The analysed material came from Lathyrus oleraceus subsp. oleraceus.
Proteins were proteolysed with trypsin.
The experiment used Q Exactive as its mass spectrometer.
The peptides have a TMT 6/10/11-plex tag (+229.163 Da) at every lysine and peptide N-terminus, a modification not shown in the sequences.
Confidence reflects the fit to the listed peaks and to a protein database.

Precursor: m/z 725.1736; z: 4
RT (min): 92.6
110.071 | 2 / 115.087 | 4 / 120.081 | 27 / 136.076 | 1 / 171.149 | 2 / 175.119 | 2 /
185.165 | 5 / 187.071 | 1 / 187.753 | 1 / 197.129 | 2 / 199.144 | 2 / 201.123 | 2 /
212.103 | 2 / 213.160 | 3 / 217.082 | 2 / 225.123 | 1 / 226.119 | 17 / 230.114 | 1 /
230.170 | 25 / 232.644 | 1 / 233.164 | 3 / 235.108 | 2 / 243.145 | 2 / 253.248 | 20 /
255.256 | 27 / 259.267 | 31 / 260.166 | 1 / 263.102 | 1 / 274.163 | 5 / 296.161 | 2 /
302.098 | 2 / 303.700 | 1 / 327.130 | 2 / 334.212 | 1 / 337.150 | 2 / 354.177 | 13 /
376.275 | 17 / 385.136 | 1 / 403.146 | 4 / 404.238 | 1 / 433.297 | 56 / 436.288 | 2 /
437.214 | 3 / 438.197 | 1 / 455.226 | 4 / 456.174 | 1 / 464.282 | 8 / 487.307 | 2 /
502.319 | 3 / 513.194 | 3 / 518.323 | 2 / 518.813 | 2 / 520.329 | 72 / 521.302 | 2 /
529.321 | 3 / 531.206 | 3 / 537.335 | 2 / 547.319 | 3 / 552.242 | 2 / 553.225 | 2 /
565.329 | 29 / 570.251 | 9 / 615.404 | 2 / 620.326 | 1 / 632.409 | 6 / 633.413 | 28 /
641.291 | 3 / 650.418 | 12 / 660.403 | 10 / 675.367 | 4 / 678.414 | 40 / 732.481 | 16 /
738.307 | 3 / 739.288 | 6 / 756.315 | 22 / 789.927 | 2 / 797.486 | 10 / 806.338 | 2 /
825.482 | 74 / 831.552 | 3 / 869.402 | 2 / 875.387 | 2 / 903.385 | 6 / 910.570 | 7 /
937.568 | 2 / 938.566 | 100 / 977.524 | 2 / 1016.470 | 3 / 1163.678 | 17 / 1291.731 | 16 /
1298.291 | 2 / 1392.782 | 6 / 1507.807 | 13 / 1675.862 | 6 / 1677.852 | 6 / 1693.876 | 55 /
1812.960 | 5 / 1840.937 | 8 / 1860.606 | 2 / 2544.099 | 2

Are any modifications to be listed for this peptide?
Nope.

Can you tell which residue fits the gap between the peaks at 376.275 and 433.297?
The difference is 57.022, which corresponds to glycine (G), residue mass 57.021.

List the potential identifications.
1. PHTIFLPQQTDADFILVVLSGK (confident, 99%)

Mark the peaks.
imm. H: 110.071
imm. F: 120.081
internal-VV-CO: 171.149
internal-LV-CO: 185.165
internal-DA: 187.071
internal-VV: 199.144
internal-LS: 201.123
internal-QT-H2O: 212.103
internal-LV: 213.160
internal-TD: 217.082
internal-PQ: 226.119
internal-QT: 230.114
tag ion: 230.170
b2²⁺: 232.644
internal-DF-CO: 235.108
internal-DF: 263.102
b3-H2O²⁺: 274.163
internal-DAD: 302.098
internal-PQQ: 354.177
y1: 376.275
internal-TDAD: 403.146
b5-H2O²⁺: 404.238
y2: 433.297
a2: 436.288
internal-PQQT: 455.226
b2: 464.282
y3-H2O: 502.319
y3: 520.329
a3: 537.335
b3-H2O: 547.319
b3: 565.329
internal-PQQTD: 570.251
y4-H2O: 615.404
y4: 633.413
internal-PQQTDA: 641.291
a4: 650.418
b4: 678.414
y5: 732.481
b12²⁺: 789.927
a5: 797.486
b5: 825.482
y6: 831.552
a6: 910.570
b6: 938.566
b15²⁺: 977.524
b8: 1163.678
b9: 1291.731
b10: 1392.782
b11: 1507.807
b13-H2O: 1675.862
b13: 1693.876
b14: 1840.937